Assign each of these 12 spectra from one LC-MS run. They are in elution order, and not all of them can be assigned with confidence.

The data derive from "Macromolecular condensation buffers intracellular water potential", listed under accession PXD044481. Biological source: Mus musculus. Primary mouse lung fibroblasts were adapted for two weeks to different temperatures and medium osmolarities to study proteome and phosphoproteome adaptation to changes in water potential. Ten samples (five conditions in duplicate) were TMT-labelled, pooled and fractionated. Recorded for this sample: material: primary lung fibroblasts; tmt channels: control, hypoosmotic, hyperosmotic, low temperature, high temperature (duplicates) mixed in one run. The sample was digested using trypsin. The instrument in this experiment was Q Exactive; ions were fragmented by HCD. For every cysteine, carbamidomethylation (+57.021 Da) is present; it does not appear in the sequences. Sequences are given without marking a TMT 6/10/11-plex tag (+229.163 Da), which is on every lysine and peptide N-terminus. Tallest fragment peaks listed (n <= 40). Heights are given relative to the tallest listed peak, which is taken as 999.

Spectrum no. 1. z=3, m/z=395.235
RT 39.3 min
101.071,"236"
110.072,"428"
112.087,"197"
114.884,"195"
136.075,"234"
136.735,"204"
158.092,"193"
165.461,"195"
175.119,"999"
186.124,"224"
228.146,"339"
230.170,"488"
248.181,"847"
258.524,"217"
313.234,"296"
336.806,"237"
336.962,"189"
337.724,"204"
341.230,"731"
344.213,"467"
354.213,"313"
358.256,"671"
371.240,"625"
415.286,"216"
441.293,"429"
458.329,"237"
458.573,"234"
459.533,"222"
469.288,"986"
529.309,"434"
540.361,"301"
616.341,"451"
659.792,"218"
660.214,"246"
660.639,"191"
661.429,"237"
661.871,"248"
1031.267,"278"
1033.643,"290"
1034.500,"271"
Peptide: unidentified
Neutral mass: 1182.683 Da

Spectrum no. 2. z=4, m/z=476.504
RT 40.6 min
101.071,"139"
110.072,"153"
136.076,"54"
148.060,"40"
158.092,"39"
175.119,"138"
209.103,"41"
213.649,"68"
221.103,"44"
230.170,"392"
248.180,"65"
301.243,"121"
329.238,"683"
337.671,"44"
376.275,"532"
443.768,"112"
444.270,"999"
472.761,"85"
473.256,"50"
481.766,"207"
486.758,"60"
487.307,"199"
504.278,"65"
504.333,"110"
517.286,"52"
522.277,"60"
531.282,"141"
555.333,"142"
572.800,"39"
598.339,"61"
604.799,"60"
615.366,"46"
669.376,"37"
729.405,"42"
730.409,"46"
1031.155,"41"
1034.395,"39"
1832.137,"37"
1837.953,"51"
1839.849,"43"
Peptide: no peptide assigned
Neutral mass: 1901.987 Da

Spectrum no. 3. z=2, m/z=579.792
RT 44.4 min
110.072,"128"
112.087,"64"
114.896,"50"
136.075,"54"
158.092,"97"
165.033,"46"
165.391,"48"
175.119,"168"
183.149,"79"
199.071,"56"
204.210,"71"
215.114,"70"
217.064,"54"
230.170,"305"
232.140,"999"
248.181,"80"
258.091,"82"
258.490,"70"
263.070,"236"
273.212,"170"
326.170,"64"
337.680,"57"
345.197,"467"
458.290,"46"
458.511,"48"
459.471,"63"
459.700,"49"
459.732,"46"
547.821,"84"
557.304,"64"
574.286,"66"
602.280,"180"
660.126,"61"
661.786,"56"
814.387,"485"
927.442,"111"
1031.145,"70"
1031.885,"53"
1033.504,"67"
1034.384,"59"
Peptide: DPCPIDGR (60%)
Neutral mass: 1157.569 Da
Assigned peaks:
110.072,"128" "?"
112.087,"64" "R-17 immonium"
114.896,"50" "?"
136.075,"54" "?"
158.092,"97" "y1-17"
165.033,"46" "?"
165.391,"48" "?"
175.119,"168" "y1"
183.149,"79" "?"
199.071,"56" "?"
204.210,"71" "?"
215.114,"70" "y2-17"
217.064,"54" "?"
230.170,"305" "tag ion"
232.140,"999" "y2"
248.181,"80" "?"
258.091,"82" "PC internal"
258.490,"70" "?"
263.070,"236" "?"
273.212,"170" "?"
326.170,"64" "PID internal"
337.680,"57" "?"
345.197,"467" "b1"
458.290,"46" "?"
458.511,"48" "?"
459.471,"63" "?"
459.700,"49" "?"
459.732,"46" "?"
547.821,"84" "?"
557.304,"64" "y5"
574.286,"66" "a3"
602.280,"180" "b3"
660.126,"61" "?"
661.786,"56" "?"
814.387,"485" "y7"
927.442,"111" "b6"
1031.145,"70" "?"
1031.885,"53" "?"
1033.504,"67" "?"
1034.384,"59" "?"

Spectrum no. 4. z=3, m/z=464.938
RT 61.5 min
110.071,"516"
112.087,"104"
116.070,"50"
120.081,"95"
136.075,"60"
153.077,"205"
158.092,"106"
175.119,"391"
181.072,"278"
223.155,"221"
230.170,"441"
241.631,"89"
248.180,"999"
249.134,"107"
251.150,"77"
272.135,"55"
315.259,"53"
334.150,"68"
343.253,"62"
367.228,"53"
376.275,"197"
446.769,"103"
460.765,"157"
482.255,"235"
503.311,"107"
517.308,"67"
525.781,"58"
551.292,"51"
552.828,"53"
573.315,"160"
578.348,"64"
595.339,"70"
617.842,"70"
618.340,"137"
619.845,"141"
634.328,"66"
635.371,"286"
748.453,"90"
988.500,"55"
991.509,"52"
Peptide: LYELLATQGR (55%)
Neutral mass: 1391.792 Da
Assigned peaks:
110.071,"516" "?"
112.087,"104" "R-17 immonium"
116.070,"50" "?"
120.081,"95" "?"
136.075,"60" "Y immonium"
153.077,"205" "?"
158.092,"106" "y1-17"
175.119,"391" "y1"
181.072,"278" "?"
223.155,"221" "?"
230.170,"441" "tag ion"
241.631,"89" "?"
248.180,"999" "?"
249.134,"107" "?"
251.150,"77" "?"
272.135,"55" "?"
315.259,"53" "a1"
334.150,"68" "?"
343.253,"62" "b1"
367.228,"53" "?"
376.275,"197" "?"
446.769,"103" "?"
460.765,"157" "?"
482.255,"235" "?"
503.311,"107" "?"
517.308,"67" "?"
525.781,"58" "y9^2"
551.292,"51" "?"
552.828,"53" "?"
573.315,"160" "?"
578.348,"64" "?"
595.339,"70" "?"
617.842,"70" "?"
618.340,"137" "?"
619.845,"141" "?"
634.328,"66" "?"
635.371,"286" "?"
748.453,"90" "?"
988.500,"55" "?"
991.509,"52" "?"

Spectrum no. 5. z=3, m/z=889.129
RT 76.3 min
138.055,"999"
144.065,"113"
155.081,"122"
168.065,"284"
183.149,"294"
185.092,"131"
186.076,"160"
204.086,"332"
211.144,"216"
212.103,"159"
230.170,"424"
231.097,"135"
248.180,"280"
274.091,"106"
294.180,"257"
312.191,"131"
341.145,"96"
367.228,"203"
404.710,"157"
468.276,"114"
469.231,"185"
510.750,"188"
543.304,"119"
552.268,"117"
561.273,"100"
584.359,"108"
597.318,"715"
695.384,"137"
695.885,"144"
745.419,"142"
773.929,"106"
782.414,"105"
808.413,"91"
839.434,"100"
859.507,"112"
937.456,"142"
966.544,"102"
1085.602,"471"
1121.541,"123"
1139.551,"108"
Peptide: no confident match
Neutral mass: 2664.365 Da

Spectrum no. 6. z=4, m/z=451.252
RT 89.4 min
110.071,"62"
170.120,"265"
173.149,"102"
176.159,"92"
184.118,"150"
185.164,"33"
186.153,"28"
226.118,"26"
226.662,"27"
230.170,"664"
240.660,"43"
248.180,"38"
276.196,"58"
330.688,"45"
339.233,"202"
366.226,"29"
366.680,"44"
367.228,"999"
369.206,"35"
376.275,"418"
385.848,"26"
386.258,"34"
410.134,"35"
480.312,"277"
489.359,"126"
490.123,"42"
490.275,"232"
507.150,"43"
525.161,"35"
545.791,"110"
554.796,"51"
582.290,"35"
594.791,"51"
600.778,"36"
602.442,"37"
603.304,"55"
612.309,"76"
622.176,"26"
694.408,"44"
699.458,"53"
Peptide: no reliable match
Neutral mass: 1800.979 Da

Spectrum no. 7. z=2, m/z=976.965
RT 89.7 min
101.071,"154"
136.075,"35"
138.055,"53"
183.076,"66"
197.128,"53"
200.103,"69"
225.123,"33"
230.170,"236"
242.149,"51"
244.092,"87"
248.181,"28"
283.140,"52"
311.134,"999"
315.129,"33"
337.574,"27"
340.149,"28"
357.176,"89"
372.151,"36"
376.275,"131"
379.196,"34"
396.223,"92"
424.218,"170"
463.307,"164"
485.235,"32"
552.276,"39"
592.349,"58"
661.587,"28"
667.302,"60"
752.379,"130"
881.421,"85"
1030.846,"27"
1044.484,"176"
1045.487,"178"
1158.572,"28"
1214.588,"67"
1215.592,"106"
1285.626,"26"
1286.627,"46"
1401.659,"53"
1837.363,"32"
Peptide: no confident match
Neutral mass: 1951.915 Da

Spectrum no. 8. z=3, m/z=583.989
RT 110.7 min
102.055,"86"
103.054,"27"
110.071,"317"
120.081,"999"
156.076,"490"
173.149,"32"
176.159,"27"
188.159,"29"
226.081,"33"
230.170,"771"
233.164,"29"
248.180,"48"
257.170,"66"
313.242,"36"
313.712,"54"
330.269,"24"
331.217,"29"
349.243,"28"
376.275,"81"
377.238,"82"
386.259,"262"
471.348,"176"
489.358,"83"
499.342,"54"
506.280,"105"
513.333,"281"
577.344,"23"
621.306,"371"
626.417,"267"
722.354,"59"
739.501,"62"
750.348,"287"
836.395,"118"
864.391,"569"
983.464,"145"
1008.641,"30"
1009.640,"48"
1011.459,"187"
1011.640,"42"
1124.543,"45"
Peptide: none found
Neutral mass: 1748.945 Da

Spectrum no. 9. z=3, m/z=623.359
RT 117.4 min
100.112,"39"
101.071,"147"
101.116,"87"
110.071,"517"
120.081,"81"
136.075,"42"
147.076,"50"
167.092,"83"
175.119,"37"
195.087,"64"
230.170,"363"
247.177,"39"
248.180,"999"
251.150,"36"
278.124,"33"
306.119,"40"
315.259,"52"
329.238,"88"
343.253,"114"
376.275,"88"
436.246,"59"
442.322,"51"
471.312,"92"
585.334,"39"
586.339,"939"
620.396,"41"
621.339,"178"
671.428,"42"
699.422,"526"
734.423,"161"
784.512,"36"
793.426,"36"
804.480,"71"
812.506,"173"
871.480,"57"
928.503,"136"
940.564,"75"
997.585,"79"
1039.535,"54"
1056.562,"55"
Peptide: not identified
Neutral mass: 1867.055 Da

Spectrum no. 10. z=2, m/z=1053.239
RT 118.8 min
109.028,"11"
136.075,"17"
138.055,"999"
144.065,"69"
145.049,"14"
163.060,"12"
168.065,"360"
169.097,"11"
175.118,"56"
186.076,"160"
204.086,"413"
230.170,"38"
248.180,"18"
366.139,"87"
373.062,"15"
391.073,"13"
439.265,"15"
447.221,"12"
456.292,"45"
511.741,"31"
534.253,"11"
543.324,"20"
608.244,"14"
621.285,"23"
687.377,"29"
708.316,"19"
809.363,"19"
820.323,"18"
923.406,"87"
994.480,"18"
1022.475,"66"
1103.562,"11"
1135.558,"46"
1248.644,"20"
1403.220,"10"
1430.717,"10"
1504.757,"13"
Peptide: no confident match
Neutral mass: 2104.463 Da

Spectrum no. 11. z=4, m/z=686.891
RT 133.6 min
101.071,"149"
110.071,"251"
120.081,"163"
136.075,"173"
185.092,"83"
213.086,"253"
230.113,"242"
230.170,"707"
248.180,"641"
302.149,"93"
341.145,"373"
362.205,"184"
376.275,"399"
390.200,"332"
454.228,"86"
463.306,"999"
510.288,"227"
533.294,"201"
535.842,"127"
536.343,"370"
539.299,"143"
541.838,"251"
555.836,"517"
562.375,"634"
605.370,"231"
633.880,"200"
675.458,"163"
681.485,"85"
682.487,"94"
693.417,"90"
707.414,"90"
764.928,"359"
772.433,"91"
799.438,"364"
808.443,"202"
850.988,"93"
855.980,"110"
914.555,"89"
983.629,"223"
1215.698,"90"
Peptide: no peptide assigned
Neutral mass: 2743.535 Da

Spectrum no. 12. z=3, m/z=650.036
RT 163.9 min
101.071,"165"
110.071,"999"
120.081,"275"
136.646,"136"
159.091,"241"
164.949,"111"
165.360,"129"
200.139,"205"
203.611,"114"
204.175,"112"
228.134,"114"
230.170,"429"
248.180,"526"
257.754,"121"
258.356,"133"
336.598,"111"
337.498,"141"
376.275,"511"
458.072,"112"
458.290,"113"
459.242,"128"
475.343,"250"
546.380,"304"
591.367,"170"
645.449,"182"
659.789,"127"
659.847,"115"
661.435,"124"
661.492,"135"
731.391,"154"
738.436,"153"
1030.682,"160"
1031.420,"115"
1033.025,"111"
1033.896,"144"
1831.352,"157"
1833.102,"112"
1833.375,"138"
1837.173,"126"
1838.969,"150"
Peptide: unidentified
Neutral mass: 1947.086 Da